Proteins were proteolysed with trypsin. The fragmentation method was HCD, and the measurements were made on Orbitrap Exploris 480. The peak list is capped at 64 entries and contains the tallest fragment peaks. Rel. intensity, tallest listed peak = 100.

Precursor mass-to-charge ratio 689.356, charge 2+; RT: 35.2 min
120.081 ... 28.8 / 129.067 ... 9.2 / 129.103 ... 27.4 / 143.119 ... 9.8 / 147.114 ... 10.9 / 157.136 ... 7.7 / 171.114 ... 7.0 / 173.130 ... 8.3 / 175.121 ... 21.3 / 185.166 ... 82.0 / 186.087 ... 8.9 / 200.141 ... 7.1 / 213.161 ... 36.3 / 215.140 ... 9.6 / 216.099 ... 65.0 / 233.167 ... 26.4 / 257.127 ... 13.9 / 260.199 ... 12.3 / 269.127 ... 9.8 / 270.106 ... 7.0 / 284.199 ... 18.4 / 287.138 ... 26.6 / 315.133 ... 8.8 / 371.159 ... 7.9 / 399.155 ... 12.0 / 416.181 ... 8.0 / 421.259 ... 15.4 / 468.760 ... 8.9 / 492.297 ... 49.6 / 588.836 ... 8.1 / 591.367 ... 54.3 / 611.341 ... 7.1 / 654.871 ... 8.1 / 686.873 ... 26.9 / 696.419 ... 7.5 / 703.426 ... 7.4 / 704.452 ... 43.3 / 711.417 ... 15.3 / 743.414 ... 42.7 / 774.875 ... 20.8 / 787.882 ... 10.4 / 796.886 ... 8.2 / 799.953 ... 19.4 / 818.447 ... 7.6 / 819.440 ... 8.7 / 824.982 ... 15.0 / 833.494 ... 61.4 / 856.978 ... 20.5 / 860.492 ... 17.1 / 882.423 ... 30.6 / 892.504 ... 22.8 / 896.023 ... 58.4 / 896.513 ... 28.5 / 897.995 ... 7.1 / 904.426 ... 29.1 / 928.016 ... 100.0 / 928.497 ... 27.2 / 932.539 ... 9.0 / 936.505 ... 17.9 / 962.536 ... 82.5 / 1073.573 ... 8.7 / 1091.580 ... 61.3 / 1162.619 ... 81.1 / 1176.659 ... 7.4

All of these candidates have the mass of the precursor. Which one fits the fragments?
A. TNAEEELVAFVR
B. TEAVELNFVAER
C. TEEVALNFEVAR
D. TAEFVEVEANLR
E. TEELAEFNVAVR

A fits best. Count of matched b and y ions: 12 for A, 2 for B, 2 for C, 1 for D and 1 for E.

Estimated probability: 0.99
Matched peaks:
m/z 120.081: immonium F
m/z 143.119: VA-28 internal
m/z 171.114: VA internal
m/z 175.121: y1
m/z 185.166: LV-28 internal
m/z 186.087: NA internal
m/z 213.161: LV internal
m/z 216.099: b2
m/z 269.127: b3-18
m/z 284.199: LVA internal
m/z 287.138: b3
m/z 315.133: NAE internal
m/z 399.155: b4-17
m/z 416.181: b4
m/z 421.259: y3
m/z 492.297: y4
m/z 591.367: y5
m/z 704.452: y6
m/z 833.494: y7
m/z 962.536: y8
m/z 1073.573: y9-18
m/z 1091.580: y9
m/z 1162.619: y10